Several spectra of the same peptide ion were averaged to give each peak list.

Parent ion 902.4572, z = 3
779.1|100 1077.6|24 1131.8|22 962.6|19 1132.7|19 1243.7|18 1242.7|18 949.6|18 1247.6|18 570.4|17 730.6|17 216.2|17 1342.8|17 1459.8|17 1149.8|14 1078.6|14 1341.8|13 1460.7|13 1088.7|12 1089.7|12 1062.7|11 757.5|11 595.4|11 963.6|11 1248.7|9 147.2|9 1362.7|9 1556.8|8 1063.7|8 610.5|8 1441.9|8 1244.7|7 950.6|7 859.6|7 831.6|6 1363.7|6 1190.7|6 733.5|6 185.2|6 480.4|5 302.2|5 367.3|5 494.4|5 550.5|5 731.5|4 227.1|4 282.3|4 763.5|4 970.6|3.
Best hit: SLVVLTHAQLSPPDGIDYNDFFTR
Match confidence: 90%
PTMs: none
Chemical formula: C123H185N31O38
Calculated monoisotopic mass: 2704.3497 Da
Matched intensity: 67%
Identified fragments: y13^2 (779.1), y8 (1077.6), b11-H2O (1131.8), y7 (962.6), b9 (949.6), y10 (1247.6), y4 (570.4), y12^2 (730.6), y12 (1459.8), b11 (1149.8), y8 iso1 (1078.6), y12 iso1 (1460.7), y19-H2O^2 (1088.7), b10 (1062.7), b6-H2O (595.4), y7 iso1 (963.6), y10 iso1 (1248.7), y11 (1362.7), y13 (1556.8), b10 iso1 (1063.7), b14-NH3 (1441.9), b9 iso1 (950.6), y11 iso1 (1363.7), y9 (1190.7), b7-NH3 (733.5), b5-H2O (494.4), b3-H2O (282.3)

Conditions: Taxonomy: Zea mays. Fragmentation: HCD. Fragments were measured at unit resolution, so match them within 0.5 m/z.